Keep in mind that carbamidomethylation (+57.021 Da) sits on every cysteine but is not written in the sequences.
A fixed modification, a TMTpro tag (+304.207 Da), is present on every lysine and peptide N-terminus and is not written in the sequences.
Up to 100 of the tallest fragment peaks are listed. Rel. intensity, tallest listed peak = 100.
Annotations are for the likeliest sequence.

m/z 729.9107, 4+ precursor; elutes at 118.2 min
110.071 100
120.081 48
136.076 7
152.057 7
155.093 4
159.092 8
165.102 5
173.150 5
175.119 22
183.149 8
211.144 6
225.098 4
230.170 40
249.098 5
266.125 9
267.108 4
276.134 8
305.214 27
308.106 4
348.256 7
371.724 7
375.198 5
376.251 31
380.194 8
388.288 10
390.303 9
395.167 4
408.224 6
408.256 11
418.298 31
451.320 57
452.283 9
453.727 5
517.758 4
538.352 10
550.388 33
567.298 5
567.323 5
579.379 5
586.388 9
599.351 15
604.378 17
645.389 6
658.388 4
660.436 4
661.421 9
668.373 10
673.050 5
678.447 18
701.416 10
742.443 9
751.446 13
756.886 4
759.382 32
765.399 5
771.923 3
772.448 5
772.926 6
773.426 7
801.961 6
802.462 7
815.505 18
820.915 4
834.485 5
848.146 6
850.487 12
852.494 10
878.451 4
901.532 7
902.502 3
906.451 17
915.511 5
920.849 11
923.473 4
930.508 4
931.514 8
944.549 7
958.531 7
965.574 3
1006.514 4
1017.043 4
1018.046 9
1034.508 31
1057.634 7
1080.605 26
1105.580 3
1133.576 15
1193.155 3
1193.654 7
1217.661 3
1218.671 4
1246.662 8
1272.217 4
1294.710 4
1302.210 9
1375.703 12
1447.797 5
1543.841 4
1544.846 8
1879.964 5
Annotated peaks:
- 110.071: imm(H)
- 451.320: y1
- 120.081: imm(F)
- 418.298: b1
- 305.214: intact tag
- 1080.605: b6
- 604.378: b2
- 751.446: b3
- 850.487: y9 2+
- 538.352: y2
- 701.416: y3
- 852.494: b4
- 390.303: a1
- 742.443: PPKD internal
- 159.092: imm(W)
- 802.462: y8 2+ isotope
- 136.076: imm(Y)
- 958.531: y5
- 801.961: y8 2+
- 645.389: PKD internal
- 567.323: y9 3+
- 772.448: y4
- 834.485: b4-H2O
- 1218.671: b7 isotope
- 1217.661: b7
- 965.574: b5
- 902.502: PKDWA internal
Rank 1: LWFTLDHPPKDWAYSK 0.99
Chemical formula: C122[13C]21H209N25[15N]6O33
Share of listed intensity explained: 41%
Bonds covered: 13 of 15
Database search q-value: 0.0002
Protein: NADH-cytochrome b5 reductase 1 (CYB5R1, Q9UHQ9)
Order not shown by the fragments: P9-D11
Probable second peptide in the scan: FFCFQVLEHQVK [z=3] - y2 550.388, b2 599.351, y3 678.447, b3 759.382, y4 815.505, b4 906.451, y5 944.549, b5 1034.508, y6 1057.634, b6 1133.576, b7 1246.662, b8 1375.703

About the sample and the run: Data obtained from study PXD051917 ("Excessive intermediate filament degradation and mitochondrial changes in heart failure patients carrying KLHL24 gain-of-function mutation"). The specimen is from Homo sapiens. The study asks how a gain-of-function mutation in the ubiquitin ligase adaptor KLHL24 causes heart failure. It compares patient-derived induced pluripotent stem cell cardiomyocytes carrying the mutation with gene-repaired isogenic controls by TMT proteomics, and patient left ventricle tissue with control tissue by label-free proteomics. For digestion, trypsin was used. Mass spectrometer Orbitrap Exploris 480, fragmentation HCD.